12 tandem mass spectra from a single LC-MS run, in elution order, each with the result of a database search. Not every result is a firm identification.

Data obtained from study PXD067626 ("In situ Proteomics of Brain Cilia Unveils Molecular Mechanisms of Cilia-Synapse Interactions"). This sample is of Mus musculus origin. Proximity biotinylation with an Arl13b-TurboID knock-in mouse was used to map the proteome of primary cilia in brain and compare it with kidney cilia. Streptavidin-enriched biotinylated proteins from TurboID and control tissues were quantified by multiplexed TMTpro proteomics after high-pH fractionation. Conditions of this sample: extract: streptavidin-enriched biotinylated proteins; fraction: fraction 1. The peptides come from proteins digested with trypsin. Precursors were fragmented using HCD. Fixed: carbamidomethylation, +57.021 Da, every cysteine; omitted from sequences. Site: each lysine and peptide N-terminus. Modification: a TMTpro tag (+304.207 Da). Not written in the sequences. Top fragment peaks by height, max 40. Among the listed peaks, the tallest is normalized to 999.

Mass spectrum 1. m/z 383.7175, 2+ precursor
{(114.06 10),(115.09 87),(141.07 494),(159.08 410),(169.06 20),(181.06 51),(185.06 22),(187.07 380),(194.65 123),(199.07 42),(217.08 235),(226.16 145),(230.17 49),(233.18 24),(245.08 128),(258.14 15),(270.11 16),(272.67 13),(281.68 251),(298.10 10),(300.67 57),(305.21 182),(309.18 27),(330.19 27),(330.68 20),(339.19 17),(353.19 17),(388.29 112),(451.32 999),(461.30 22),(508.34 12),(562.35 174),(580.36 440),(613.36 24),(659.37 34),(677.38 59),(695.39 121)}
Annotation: nothing assigned
Proposed sequence: no peptide assigned

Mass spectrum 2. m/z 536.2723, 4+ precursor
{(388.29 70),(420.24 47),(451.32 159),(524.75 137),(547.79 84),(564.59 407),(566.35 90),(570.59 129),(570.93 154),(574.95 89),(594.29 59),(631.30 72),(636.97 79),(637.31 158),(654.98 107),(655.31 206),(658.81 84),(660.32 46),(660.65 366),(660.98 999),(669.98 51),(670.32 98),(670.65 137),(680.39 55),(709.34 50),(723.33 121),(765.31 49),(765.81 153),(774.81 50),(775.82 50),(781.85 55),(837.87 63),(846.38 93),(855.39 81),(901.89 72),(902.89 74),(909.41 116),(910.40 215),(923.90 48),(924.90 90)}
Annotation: y1 +K at 451.32 | y2 +D at 566.35 | y3 +N at 680.39 | y6(2+) +REE at 547.79 | y11(3+) at 574.95 | b1 +D at 420.24 | b6(2+) at 524.75 | b11(2+) at 846.38 | b11(3+) at 564.59 | b7-17(2+) at 594.29 | b8-17(2+) at 658.81 | b9-17(2+) at 723.33 | b11-17(2+) at 837.87
Proposed sequence: DRDNQDREENDK [0.90]
Share of listed intensity explained: 28%
Bonds covered: 5 of 11

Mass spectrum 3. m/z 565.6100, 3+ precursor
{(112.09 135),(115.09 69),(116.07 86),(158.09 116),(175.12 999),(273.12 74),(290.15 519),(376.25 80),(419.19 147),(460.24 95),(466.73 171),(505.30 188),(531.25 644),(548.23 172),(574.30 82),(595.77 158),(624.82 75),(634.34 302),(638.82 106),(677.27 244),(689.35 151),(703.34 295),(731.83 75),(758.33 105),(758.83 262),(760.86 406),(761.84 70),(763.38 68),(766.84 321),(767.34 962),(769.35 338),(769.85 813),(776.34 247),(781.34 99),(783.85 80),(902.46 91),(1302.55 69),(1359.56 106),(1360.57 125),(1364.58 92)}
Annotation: y1 +R at 175.12 | y2 +D at 290.15 | y3 +E at 419.19 | y4 +E at 548.23 | y5 +E at 677.27 | y6 +V at 776.34 | y7(2+) +R at 466.73 | y8(2+) +E at 531.25 | y9(2+) +E at 595.77 | b1 +A at 376.25 | b2 +E at 505.30 | b3 +E at 634.34 | b4 +E at 763.38 | b5(2+) +R at 460.24 | b7(2+) +VE at 574.30 | b8(2+) +E at 638.82 | b9(2+) +E at 703.34 | b10(2+) +D at 760.86 | y1-17 at 158.09 | y2-17 at 273.12 | y6-18 at 758.33 | y10-17 at 1302.55 | b5-17 at 902.46 | immonium R-17 at 112.09
Proposed sequence: AEEERVEEEDR [0.99]
Share of listed intensity explained: 60%
Bonds covered: 10 of 10

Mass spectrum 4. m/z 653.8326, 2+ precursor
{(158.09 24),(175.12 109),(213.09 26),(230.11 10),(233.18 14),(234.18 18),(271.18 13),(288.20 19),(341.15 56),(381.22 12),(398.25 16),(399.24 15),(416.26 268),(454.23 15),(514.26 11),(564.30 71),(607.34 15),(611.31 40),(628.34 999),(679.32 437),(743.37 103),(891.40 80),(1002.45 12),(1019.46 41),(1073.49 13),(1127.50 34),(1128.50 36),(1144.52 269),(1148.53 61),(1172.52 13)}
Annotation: y1 +R at 175.12 | y2 +I at 288.20 | y3 +Q at 416.26 | y5 +PD at 628.34 | y6 +D at 743.37 | b3 +GSD at 564.30 | b4 +D at 679.32 | b6 +PD at 891.40 | b7 +Q at 1019.46 | y1-17 at 158.09 | y2-17 at 271.18 | y3-18 at 398.25 | y3-17 at 399.24 | y4-17 at 514.26 | y5-17 at 611.31 | int DP at 213.09 | int PDQ at 341.15 | int PDQI at 454.23
Proposed sequence: GSDDPDQIR [0.99]
Share of listed intensity explained: 82%
Bonds covered: 5 of 8

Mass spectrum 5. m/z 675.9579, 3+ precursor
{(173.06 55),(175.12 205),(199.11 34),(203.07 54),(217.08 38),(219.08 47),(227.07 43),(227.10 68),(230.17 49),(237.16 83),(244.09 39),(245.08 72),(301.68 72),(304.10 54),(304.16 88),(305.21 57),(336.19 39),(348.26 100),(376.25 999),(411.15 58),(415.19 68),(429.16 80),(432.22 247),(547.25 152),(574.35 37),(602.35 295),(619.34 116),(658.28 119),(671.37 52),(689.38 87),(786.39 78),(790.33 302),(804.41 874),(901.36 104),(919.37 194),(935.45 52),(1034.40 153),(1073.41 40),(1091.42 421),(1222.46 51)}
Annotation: y1 +R at 175.12 | y2 +E at 304.16 | y3 +Q at 432.22 | y4 +D at 547.25 | y6 +DQ at 790.33 | y7 +E at 919.37 | y8 +D at 1034.40 | y9 +G at 1091.42 | y10 +M at 1222.46 | b1 +A at 376.25 | b3 +PE at 602.35 | b4 +S at 689.38 | b5 +D at 804.41 | b6 +M at 935.45 | y3-17 at 415.19 | y5-17 at 658.28 | y7-18 at 901.36 | y9-18 at 1073.41 | b4-18 at 671.37 | b5-18 at 786.39 | a1 at 348.26 | a3 at 574.35 | int GD at 173.06 | int PE-28 at 199.11 | int SD at 203.07 | int ES at 217.08 | int DE-18 at 227.07 | int PE at 227.10 | int DQ at 244.09 | int DE at 245.08 | int DMG at 304.10 | int PESD at 429.16 | intact tag at 305.21
Proposed sequence: APESDMGDEDQDQER [0.99]
Share of listed intensity explained: 92%
Bonds covered: 12 of 14

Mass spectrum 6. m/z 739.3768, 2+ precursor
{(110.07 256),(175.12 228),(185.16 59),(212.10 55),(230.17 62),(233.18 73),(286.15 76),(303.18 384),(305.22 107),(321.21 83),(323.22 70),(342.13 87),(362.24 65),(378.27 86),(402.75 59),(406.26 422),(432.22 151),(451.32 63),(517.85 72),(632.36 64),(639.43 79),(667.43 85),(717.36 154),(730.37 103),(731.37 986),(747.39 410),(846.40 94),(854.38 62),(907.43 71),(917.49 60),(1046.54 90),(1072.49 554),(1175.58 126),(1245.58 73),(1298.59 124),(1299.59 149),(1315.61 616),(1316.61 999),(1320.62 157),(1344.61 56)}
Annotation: y1 +R at 175.12 | y2 +Q at 303.18 | y3 +E at 432.22 | y6 +IGE at 731.37 | y7 +D at 846.40 | y9 +PE at 1072.49 | b1 +T at 406.26 | b3 +PE at 632.36 | b4 +D at 747.39 | b6 +IG at 917.49 | b7 +E at 1046.54 | b8 +E at 1175.58 | y2-17 at 286.15 | a1 at 378.27 | prec-18(2+) at 730.37 | int PED at 342.13 | intact tag at 305.22
Proposed sequence: TPEDIGEEQR [0.99]
Share of listed intensity explained: 53%
Bonds covered: 7 of 9

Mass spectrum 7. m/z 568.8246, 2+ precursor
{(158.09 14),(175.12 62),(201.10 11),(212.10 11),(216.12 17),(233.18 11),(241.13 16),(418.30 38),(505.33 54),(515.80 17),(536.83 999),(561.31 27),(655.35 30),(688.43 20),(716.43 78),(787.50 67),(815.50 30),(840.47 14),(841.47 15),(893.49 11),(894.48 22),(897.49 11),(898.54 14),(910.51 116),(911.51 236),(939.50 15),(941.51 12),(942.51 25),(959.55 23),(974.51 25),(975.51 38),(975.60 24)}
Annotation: y1 +R at 175.12 | b1 +L at 418.30 | b2 +S at 505.33 | b4 +PN at 716.43 | b5 +V at 815.50 | y1-17 at 158.09 | y6-64 at 655.35 | b6-64 at 898.54 | a4 at 688.43 | a5 at 787.50 | prec-64(2+) at 536.83
Proposed sequence: LSPNVM(ox)R [0.90]
Share of listed intensity explained: 67%
Bonds covered: 5 of 6

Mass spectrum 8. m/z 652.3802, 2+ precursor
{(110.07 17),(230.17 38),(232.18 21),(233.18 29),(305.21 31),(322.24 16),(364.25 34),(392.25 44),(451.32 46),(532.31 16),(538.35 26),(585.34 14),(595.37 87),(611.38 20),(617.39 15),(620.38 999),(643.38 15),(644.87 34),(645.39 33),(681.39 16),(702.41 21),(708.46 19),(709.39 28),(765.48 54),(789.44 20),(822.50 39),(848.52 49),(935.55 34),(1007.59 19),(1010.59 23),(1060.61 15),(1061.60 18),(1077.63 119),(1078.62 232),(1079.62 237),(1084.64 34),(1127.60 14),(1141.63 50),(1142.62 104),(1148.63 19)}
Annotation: y1 +K at 451.32 | y2 +S at 538.35 | y3 +G at 595.37 | b1 +S at 392.25 | b4 +PGY at 709.39 | a1 at 364.25 | a4 at 681.39 | prec-18(2+) at 643.38 | intact tag at 305.21
Proposed sequence: SPGYGSK [0.70]

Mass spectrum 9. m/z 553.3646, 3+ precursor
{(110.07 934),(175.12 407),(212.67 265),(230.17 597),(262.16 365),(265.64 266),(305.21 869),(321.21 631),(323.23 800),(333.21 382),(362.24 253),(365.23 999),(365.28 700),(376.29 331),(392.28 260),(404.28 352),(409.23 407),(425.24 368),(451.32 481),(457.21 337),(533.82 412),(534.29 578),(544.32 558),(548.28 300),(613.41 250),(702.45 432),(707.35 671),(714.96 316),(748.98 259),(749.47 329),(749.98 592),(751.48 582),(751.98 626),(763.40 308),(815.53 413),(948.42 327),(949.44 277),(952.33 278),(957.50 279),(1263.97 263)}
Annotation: nothing assigned
Proposed sequence: no reliable match

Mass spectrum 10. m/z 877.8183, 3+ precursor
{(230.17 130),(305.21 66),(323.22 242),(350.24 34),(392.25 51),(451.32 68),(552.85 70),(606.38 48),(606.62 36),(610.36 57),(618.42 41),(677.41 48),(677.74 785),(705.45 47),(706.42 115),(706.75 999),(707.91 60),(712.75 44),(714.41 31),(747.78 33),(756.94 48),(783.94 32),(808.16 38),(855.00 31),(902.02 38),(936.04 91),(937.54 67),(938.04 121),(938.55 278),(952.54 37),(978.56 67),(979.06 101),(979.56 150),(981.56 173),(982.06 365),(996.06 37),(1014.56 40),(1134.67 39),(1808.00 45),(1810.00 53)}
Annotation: nothing assigned
Proposed sequence: unknown

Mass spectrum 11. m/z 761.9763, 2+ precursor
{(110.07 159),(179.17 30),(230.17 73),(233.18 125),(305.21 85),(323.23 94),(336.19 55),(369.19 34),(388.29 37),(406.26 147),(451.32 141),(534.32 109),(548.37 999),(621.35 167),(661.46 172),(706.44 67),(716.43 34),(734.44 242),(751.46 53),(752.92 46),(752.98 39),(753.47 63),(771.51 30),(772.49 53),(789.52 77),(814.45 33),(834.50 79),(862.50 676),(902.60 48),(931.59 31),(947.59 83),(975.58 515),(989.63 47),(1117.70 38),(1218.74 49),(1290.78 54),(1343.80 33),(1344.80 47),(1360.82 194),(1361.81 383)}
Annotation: y1 +K at 451.32 | y2 +P at 548.37 | y3 +L at 661.46 | y4 +Q at 789.52 | y5 +L at 902.60 | y6 +S at 989.63 | y7 +Q at 1117.70 | b1 +T at 406.26 | b2 +Q at 534.32 | b3 +S at 621.35 | b4 +L at 734.44 | b5 +Q at 862.50 | b6 +L at 975.58 | y4-18 at 771.51 | y4-17 at 772.49 | b4-18 at 716.43 | a4 at 706.44 | a5 at 834.50 | a6 at 947.59 | prec-17(2+) at 753.47 | intact tag at 305.21
Proposed sequence: TQSLQLPK [0.99]
Share of listed intensity explained: 71%
Bonds covered: 7 of 7

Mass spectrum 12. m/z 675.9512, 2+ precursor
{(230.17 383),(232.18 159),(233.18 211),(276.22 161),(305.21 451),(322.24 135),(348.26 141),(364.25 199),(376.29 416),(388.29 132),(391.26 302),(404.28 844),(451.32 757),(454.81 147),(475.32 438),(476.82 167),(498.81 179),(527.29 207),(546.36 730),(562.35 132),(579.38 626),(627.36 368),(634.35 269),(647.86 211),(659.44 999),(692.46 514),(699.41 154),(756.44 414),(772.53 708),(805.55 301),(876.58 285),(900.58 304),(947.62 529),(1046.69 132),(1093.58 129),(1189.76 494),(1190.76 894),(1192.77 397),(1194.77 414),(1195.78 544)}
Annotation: y1 +K at 451.32 | y3 +GA at 579.38 | y4 +L at 692.46 | y5 +I at 805.55 | y6 +A at 876.58 | y7 +A at 947.62 | b1 +V at 404.28 | b2 +A at 475.32 | b3 +A at 546.36 | b4 +I at 659.44 | b5 +L at 772.53 | b7 +GA at 900.58 | y3-17 at 562.35 | a1 at 376.29 | intact tag at 305.21
Proposed sequence: VAAILGAK [0.99]
Share of listed intensity explained: 54%
Bonds covered: 6 of 7